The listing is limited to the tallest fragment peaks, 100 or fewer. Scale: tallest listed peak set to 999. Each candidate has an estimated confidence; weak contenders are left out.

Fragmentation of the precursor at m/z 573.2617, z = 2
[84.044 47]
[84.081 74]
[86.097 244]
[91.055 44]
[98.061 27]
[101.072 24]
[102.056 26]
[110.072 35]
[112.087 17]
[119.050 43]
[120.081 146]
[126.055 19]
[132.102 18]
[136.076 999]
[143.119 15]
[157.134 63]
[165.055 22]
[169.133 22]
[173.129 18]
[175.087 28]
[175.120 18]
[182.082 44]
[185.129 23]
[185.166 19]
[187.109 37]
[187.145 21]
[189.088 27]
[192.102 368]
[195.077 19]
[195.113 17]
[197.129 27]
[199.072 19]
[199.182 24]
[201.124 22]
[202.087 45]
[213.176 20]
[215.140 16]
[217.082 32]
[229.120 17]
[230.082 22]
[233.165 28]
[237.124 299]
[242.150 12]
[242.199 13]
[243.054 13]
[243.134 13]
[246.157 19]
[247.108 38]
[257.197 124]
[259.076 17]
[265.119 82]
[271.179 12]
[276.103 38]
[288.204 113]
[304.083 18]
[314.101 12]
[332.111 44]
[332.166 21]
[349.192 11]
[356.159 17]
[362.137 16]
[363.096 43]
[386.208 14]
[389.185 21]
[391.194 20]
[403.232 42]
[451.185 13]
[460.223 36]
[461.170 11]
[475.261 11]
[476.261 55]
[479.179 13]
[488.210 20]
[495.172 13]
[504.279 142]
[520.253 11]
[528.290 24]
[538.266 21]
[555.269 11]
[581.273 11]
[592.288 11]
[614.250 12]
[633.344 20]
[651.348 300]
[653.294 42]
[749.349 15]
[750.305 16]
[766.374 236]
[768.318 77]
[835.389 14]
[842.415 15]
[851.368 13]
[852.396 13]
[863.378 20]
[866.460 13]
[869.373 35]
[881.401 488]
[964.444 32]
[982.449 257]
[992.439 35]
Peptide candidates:
#1 YTDDFTDRL | 99%
Modified residues: none; Monoisotopic mass: 1144.5037 Da; Precursor error: +4.5 ppm; Share of listed intensity explained: 62%; Cleavages seen: 8 of 8; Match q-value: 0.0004; Protein match: UPF0696 protein C11orf68 (C11orf68, Q9H3H3); Taxon: Homo sapiens; Observed mass: 1144.509 Da; Order taken from the database: none
Marked peaks: L/I immonium (86.097); R-NH3 immonium (112.087); F immonium (120.081); y1 (132.102); Y immonium (136.076); TD-CO internal (189.088); TD-H2O internal (199.072); TD internal (217.082); a2 (237.124); b2-H2O (247.108); b2 (265.119); y2-NH3 (271.179); y2 (288.204); TDD-H2O internal (314.101); TDD internal (332.111); b3-H2O (362.137); y3-NH3 (386.208); y3 (403.232); TDDF internal (479.179); b4 (495.172); y4 (504.279); FTDR internal (520.253); y5 (651.348); y6-NH3 (749.349); y6 (766.374); y7 (881.401); y8-H2O (964.444); y8 (982.449)

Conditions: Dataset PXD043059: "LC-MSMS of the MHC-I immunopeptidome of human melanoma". The origin of the sample is Homo sapiens. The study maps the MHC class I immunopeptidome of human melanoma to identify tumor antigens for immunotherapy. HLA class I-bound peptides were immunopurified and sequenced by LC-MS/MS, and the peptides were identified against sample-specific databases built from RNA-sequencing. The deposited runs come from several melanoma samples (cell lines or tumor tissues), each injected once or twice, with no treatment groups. Sample conditions: extract: MHC class I immunoprecipitated peptides. Protease: none. Measured on orbitrap.